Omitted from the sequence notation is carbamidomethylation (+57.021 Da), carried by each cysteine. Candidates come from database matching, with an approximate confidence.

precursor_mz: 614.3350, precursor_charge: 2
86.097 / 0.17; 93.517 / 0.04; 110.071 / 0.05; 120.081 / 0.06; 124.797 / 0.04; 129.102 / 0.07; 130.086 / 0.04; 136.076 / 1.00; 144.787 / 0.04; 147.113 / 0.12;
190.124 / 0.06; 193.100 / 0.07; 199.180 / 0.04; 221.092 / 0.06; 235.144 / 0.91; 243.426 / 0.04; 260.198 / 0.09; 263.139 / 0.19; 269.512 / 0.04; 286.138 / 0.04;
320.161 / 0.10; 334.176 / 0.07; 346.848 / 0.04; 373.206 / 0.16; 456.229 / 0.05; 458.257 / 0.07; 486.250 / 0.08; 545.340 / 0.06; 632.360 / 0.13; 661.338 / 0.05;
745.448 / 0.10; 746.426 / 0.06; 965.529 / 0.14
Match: YVGYLSGDILK, 99%
PTMs: none
Theoretical neutral mass: 1226.6547 Da
Cleavages seen: 6 of 10
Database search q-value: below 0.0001
Protein: Zinc metalloprotease ZmpB (zmpB, Q9L7Q2)
Position in protein: 145-155
Protein's organism: Streptococcus pneumoniae
Observed mass: 1226.655 Da
Fragment annotation:
86.097 / 0.17 (L/I immonium); 93.517 / 0.04 (none); 110.071 / 0.05 (none); 120.081 / 0.06 (none); 124.797 / 0.04 (none); 129.102 / 0.07 (y1-H2O); 130.086 / 0.04 (y1-NH3); 136.076 / 1.00 (Y immonium); 144.787 / 0.04 (none); 147.113 / 0.12 (y1);
190.124 / 0.06 (none); 193.100 / 0.07 (none); 199.180 / 0.04 (none); 221.092 / 0.06 (int. GY); 235.144 / 0.91 (a2); 243.426 / 0.04 (none); 260.198 / 0.09 (y2); 263.139 / 0.19 (b2); 269.512 / 0.04 (none); 286.138 / 0.04 (int. GDI);
320.161 / 0.10 (b3); 334.176 / 0.07 (int. GYL); 346.848 / 0.04 (none); 373.206 / 0.16 (none); 456.229 / 0.05 (none); 458.257 / 0.07 (none); 486.250 / 0.08 (none); 545.340 / 0.06 (none); 632.360 / 0.13 (y6); 661.338 / 0.05 (none);
745.448 / 0.10 (y7); 746.426 / 0.06 (none); 965.529 / 0.14 (y9)

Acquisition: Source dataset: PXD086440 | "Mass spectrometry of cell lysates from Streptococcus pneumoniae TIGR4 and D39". The study covers Streptococcus pneumoniae TIGR4 and Streptococcus pneumoniae D39. Sample conditions: strain: TIGR4; genotype: wild type; material: cell lysate; extract: size-exclusion fractions 4-5, >10 kDa, SDS-PAGE band. The protease here was trypsin. The spectra were recorded on Q Exactive HF.